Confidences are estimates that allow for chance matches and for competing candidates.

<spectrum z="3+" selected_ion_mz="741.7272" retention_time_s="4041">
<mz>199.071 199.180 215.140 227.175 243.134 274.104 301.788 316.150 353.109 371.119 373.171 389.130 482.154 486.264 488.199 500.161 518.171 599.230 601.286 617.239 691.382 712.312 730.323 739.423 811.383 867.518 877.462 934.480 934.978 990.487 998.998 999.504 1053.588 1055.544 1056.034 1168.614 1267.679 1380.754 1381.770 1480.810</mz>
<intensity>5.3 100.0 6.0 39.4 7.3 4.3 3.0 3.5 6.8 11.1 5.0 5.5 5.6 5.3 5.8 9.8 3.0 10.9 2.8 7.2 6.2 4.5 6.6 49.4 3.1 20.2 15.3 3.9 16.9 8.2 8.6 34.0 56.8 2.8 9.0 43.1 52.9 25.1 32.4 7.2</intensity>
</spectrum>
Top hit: ILEDGSEVLVDGEKPRPWAI, probable, 90%
Modifications: none | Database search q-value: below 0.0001 | From protein: DUF218 domain-containing protein (SMACR_04027, A0A8S8ZPF6) | Location: 271-290 | Organism: Sordaria macrospora | Residues whose order the peaks leave open: D4-V8, G12-E13, P15-R16, P17-I20
Peak identities: y4 486.26 | y6 739.42 | y7 867.52 | y9 1053.59 | y10 1168.61 | y11 1267.68 | y12 1380.75 | y17++ 934.48 | y18++ 999.00 | b2 227.18 | y18-NH3++ 990.49 | a2 199.18 | int. LE-CO 215.14 | int. LE 243.13 | int. GSE 274.10 | int. SEV 316.15 | int. GSEV 373.17 | int. EDGS 389.13

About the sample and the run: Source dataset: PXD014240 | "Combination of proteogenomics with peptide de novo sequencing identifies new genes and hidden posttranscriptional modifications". Biological source: Sordaria macrospora. Conditions of this sample: strain: R19027 (wild type); genotype: wild type; genome: PRJNA391581; material: mycelium; time: 7 days; medium: BMM liquid medium; method: trypsin digestion, pH 8. Proteins were cut into peptides with trypsin.